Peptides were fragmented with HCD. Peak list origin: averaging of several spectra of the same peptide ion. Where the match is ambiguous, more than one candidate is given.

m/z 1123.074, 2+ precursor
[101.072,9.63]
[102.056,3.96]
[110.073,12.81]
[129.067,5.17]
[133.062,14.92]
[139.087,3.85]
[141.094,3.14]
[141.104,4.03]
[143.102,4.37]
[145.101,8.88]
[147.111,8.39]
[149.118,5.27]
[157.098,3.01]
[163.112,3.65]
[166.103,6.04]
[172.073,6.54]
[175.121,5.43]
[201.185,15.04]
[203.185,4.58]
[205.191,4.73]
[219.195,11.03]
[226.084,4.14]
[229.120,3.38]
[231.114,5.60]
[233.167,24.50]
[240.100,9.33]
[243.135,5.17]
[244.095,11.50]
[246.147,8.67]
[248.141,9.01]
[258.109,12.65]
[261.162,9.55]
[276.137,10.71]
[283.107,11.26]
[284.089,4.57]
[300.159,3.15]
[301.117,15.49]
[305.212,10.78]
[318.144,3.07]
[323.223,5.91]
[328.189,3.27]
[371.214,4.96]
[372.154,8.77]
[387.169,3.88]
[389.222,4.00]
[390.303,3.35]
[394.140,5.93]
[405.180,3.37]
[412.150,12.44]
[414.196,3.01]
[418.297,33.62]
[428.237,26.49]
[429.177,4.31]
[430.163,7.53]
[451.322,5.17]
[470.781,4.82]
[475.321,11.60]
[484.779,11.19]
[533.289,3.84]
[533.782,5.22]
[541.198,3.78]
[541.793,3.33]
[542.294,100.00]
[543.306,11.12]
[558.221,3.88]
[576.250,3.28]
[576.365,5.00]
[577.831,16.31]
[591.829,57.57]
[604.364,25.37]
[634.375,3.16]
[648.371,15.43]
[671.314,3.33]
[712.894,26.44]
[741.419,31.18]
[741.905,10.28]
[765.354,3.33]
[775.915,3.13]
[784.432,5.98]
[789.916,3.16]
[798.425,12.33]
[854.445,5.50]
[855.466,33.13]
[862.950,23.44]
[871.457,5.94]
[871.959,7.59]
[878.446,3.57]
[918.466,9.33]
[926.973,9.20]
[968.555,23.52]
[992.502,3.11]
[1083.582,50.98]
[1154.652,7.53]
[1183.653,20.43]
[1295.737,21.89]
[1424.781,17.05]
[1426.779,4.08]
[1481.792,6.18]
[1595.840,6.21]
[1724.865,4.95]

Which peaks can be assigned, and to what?
y1 +N = 133.06; y2 +I = 246.15; b1 +(itraq8)-L = 418.30; b2 +G = 475.32; b3 +E = 604.36; b4 +H = 741.42; b5 +N = 855.47; b6 +I = 968.56; b7 +D = 1083.58; b8^2+ +V = 591.83; b9 +L = 1295.74; b9^2+ = 648.37; b10 +E = 1424.78; b10^2+ = 712.89; b11 +G = 1481.79; b12 +N = 1595.84; b12^2+ = 798.43; b13 +E = 1724.87; b13^2+ = 862.95; b14^2+ +Q = 926.97; y2-NH3 = 229.12; b12-NH3^2+ = 789.92; b13-NH3^2+ = 854.45; b14-NH3^2+ = 918.47; a1 = 390.30; a3 = 576.37; internal-GN = 172.07; internal-NE-H2O = 226.08; internal-FI-CO = 233.17; internal-EQ-H2O = 240.10; internal-LE = 243.14; internal-NE = 244.10; internal-QF-CO = 248.14; internal-EQ = 258.11; internal-FI = 261.16; internal-QF = 276.14; internal-EGN-H2O = 283.11; internal-LEG = 300.16; internal-EGN = 301.12; internal-IDV = 328.19; internal-NEQ = 372.15; internal-EQF-H2O = 387.17; internal-QFI = 389.22; internal-EQF = 405.18; internal-LEGN = 414.20; internal-GNEQ = 429.18; internal-EGNE = 430.16; immonium Q = 101.07; immonium E = 102.06; immonium H = 110.07; whole tag = 305.21

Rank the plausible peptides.
1) (itraq8)-LGEHNIDVLEGNEQFIN [confident]

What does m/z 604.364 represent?
The ion observed at m/z 604.364 is b3. It represents the first 3 residues (LGE), charge 1+.

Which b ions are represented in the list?
b1, b2, b3, b4, b5, b6, b7, b8, b9, b10, b11, b12, b13 and b14.

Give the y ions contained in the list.
y1 and y2.